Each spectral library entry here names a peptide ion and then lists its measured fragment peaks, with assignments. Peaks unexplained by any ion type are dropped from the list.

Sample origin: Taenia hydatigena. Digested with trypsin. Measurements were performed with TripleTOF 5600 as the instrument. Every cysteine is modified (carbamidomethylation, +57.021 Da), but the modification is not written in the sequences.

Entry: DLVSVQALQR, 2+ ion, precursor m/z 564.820
175.120   4.7 (y1)
201.123   33.6 (a2)
229.120   32.3 (b2)
242.151   1.7 (int. LQ)
286.153   2.4 (y2-NH3)
303.180   6.1 (y2)
315.165   1.7 (int. SVQ)
328.185   9.0 (b3)
386.203   3.2 (int. SVQA)
397.203   6.8 (b4-H2O)
399.237   1.7 (y3-NH3)
415.221   2.3 (b4)
416.259   4.5 (y3)
487.301   16.0 (y4)
496.274   6.0 (b5-H2O)
514.287   1.4 (b5)
556.313   3.0 (prec-NH3++)
615.358   35.0 (y5)
624.323   1.4 (b6-H2O)
714.422   19.3 (y6)
784.419   5.3 (y7-NH3)
801.453   100.0 (y7)
826.468   1.4 (b8)
883.487   2.0 (y8-NH3)
900.524   4.4 (y8)
How sure: near certain

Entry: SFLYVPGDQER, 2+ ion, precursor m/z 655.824
120.081   7.2 (Imm-F)
136.077   5.8 (Imm-Y)
207.111   18.2 (a2)
235.110   21.2 (b2)
330.182   6.2 (b3-H2O)
348.190   17.7 (b3)
432.211   8.3 (y3)
483.257   4.8 (a4)
511.262   7.2 (b4)
603.312   4.5 (y10-H2O++)
646.829   4.3 (prec-H2O++)
684.282   6.3 (y6-NH3)
701.323   100.0 (y6)
707.374   4.0 (b6)
800.388   15.4 (y7)
963.440   19.2 (y8)
How sure: near certain

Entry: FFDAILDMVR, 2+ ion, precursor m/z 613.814
120.081   54.4 (Imm-F)
267.148   48.3 (a2)
405.227   30.3 (y3)
410.173   39.4 (b3)
481.215   12.9 (b4)
520.252   37.2 (y4)
531.277   12.9 (y9-H2O++)
633.339   100.0 (y5)
746.410   55.4 (y6)
817.462   63.7 (y7)
915.461   10.0 (y8-NH3)
932.479   93.1 (y8)
How sure: near certain

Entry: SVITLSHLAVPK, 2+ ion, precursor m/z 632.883
147.114   8.9 (y1)
159.113   48.9 (a2)
187.108   36.5 (b2)
226.156   13.4 (y2-H2O)
244.166   100.0 (y2)
300.190   10.4 (b3)
322.186   7.4 (int. HLA)
338.185   25.3 (int. LSH)
383.230   16.7 (b4-H2O)
401.240   16.7 (b4)
409.220   22.6 (int. SHLA)
414.270   7.1 (y4)
421.254   13.4 (int. HLAV)
539.832   13.4 (y10++)
624.368   13.9 (prec-NH3++)
664.413   9.7 (y6)
720.403   9.7 (b7-H2O)
738.408   8.9 (b7)
751.452   49.5 (y7)
851.507   10.1 (b8)
864.531   25.1 (y8)
904.512   10.1 (b9-H2O)
922.522   8.9 (b9)
965.593   15.8 (y9)
1021.605   19.0 (b10)
1078.645   8.6 (y10)
How sure: near certain

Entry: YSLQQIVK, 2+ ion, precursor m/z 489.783
136.077   59.7 (Imm-Y)
147.115   8.7 (y1)
223.105   25.4 (a2)
233.090   5.6 (b2-H2O)
246.178   9.9 (y2)
251.102   24.1 (b2)
257.125   7.5 (int. QQ)
329.183   5.6 (int. SLQ)
346.173   9.9 (b3-H2O)
359.259   6.4 (y3)
469.278   4.7 (int. QQIV)
481.278   4.5 (prec-NH3++)
487.323   21.3 (y4)
598.356   18.6 (y5-NH3)
615.384   47.6 (y5)
620.297   5.1 (b5)
711.426   5.1 (y6-NH3)
728.461   77.1 (y6)
733.394   7.5 (b6)
797.484   8.7 (y7-H2O)
798.460   5.3 (y7-NH3)
815.495   61.2 (y7)
832.464   8.9 (b7)
978.560   100.0 (prec)
How sure: near certain